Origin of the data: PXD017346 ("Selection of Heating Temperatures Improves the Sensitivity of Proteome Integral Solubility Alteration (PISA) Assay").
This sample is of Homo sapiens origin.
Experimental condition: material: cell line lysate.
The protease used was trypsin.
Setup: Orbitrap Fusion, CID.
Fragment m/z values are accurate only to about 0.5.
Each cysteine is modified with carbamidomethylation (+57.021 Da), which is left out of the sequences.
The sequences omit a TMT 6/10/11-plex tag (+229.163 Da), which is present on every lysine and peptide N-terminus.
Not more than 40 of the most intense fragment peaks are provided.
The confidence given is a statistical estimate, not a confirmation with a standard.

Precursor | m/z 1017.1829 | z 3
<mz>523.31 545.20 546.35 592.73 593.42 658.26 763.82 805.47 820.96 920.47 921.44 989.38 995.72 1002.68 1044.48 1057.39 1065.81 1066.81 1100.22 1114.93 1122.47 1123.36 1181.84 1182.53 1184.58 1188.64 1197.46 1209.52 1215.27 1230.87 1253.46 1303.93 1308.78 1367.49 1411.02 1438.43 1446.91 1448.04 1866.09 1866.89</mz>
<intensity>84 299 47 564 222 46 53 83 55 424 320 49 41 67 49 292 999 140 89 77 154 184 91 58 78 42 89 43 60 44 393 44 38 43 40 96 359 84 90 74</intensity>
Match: SLDLFN[Deamidated]CEVTNLNDYRENVFK 98%
Calculated monoisotopic mass: 3048.5268 Da | Error: +0.0 ppm | Share of listed intensity explained: 61% | Bonds covered: 11 of 20 | Species: Homo sapiens | Order not shown by the fragments: L2-D3, C7-E8, L12-D14, Y15-V19, F20-K21
Annotated peaks: 523.31 is y2 | 545.20 is b3 | 546.35 is b3 M+1 | 592.73 is y7(2+) | 658.26 is b4 | 763.82 is y10(2+) | 805.47 is b5 | 820.96 is y11(2+) | 920.47 is b6 | 921.44 is b6 M+1 | 1065.81 is y15(2+) | 1123.36 is y16(2+) | 1184.58 is y7 | 1209.52 is b8 | 1253.46 is y18(2+) | 1308.78 is b9 | 1367.49 is y20(2+)